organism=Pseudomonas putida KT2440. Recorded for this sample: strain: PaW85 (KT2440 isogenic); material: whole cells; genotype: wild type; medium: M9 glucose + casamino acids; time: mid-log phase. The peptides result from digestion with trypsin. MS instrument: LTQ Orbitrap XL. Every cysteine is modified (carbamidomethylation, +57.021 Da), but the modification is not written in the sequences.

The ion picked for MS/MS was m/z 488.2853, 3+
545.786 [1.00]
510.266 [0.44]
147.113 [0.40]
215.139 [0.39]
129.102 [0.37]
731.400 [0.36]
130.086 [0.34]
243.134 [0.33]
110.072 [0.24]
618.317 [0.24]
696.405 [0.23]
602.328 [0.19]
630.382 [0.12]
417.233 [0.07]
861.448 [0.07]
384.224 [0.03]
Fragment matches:
y1	147.113
y6	630.382
y7²⁺	384.224
b6	696.405
b7²⁺	417.233
b9²⁺	510.266
b10²⁺	545.786
b11²⁺	602.328
y1-H2O	129.102
y1-NH3	130.086
int. LE-CO	215.139
int. LE	243.134
Imm-H	110.072
Proposed peptides:
* SLRPLEHGEALLK 99%
Mods: none; Elemental formula: C65H111N19O19; Precursor error: +2.5 ppm; Explained intensity: 86%; Backbone bonds with an ion: 6 of 12; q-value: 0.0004; From protein: alcohol dehydrogenase (adhP, Q88G86); Position in protein: 18-30; Species: Pseudomonas putida